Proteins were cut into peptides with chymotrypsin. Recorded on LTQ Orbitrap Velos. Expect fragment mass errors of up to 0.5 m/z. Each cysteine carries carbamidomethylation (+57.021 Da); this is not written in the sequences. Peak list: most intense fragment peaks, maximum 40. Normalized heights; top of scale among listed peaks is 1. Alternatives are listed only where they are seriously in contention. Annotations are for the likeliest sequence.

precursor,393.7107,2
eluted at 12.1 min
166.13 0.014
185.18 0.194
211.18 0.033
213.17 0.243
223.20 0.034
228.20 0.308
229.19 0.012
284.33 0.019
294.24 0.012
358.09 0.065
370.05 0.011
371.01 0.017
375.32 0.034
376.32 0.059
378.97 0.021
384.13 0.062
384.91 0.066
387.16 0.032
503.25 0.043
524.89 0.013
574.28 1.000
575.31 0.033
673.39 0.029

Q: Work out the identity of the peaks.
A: 166.13 (y1); 503.25 (y4); 574.28 (y5); 673.39 (y6); 213.17 (b2); 185.18 (a2); 384.91 (prec-H2O^2+); 575.31 (y5 13C)

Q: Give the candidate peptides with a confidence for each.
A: LVAAHEF
Estimated confidence: 0.99
Could also be: none

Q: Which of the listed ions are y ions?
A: y1, y4, y5 and y6.